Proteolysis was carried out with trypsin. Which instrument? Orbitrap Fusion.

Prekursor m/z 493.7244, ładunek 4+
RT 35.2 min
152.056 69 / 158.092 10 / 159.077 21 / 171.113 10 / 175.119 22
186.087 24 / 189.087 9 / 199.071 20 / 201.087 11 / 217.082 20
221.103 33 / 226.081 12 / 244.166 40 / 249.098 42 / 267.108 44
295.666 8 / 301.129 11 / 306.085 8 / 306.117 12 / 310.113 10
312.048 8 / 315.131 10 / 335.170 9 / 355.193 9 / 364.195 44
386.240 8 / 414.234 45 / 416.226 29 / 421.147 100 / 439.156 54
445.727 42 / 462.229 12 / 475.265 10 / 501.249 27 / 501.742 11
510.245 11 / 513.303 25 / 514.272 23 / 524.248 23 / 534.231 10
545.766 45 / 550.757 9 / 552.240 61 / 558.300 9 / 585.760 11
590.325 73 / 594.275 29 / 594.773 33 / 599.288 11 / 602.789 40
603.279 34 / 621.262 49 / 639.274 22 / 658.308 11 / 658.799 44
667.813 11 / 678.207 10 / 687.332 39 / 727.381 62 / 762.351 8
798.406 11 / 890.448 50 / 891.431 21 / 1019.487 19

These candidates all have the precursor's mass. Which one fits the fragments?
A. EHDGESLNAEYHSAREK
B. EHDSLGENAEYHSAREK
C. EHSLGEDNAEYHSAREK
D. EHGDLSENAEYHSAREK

Candidate D: EHGDLSENAEYHSAREK. Totals of matched b and y ions: 12 for A, 12 for B, 12 for C and 14 for D.

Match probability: 99%
Fragment annotation:
  158.092 int(NA-28)
  159.077 int(SA)
  186.087 int(NA)
  189.087 int(SE-28)
  199.071 int(SE-18)
  201.087 int(AE)
  217.082 int(SE)
  249.098 b2-18
  267.108 b2
  295.666 y5(2+)
  301.129 int(YH)
  306.117 b3-18
  310.113 int(HGD)
  315.131 int(ENA)
  355.193 y6-18(2+)
  364.195 y6(2+)
  421.147 b4-18
  439.156 b4
  445.727 y7(2+)
  510.245 y8(2+)
  524.248 a5
  534.231 b5-18
  545.766 y9(2+)
  552.240 b5
  590.325 y5
  594.275 y10-17(2+)
  594.773 y10-17(2+) iso1
  602.789 y10(2+)
  621.262 b6-18
  639.274 b6
  658.308 y11-18(2+)
  658.799 y11-17(2+)
  727.381 y6
  890.448 y7
  1019.487 y8